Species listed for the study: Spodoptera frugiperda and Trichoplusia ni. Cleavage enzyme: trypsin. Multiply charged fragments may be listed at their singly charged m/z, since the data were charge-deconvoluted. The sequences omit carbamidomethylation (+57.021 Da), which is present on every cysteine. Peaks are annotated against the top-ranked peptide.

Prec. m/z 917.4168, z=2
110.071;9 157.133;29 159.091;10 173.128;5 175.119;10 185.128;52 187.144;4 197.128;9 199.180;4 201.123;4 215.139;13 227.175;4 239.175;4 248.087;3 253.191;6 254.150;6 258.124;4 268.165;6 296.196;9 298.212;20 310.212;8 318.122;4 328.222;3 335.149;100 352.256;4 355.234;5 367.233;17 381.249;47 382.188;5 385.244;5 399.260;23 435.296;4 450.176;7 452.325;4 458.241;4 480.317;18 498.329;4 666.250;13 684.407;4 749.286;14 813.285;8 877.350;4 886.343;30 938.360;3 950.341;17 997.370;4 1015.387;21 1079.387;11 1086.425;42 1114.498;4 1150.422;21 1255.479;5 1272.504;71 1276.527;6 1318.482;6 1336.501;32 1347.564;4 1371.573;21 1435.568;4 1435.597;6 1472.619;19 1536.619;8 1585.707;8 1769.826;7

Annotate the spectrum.
175.119 is y1, 335.149 is y2, 450.176 is y3, 666.250 is y5, 813.285 is y6, 950.341 is y7, 1079.387 is y8, 1150.422 is y9, 1336.501 is y10, 1435.568 is y11, 1536.619 is y12, 185.128 is b2, 298.212 is b3, 399.260 is b4, 498.329 is b5, 684.407 is b6, 318.122 is y2-NH3, 749.286 is y6-CH4SO, 886.343 is y7-CH4SO, 1015.387 is y8-CH4SO, 1086.425 is y9-CH4SO, 1272.504 is y10-CH4SO, 1318.482 is y10-H2O, 1371.573 is y11-CH4SO, 1472.619 is y12-CH4SO, 1585.707 is y13-CH4SO, 381.249 is b4-H2O, 480.317 is b5-H2O, 157.133 is a2, 173.128 is internal TV-CO, 187.144 is internal LT-CO, 197.128 is internal LT-H2O, 199.180 is internal LL-CO, 201.123 is internal TV, 215.139 is internal LT, 227.175 is internal LL, 258.124 is internal WA, 310.212 is internal LLT-H2O, 328.222 is internal LLT, 458.241 is internal TVWA, 110.071 is Imm-H, 159.091 is Imm-W

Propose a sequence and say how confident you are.
ALLTVWAEHM(ox)SEDCR (prob. 99%)

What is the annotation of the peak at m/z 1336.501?
The peak at m/z 1336.501 belongs to y10, i.e. the last 10 residues (WAEHMSEDCR), charge 1+.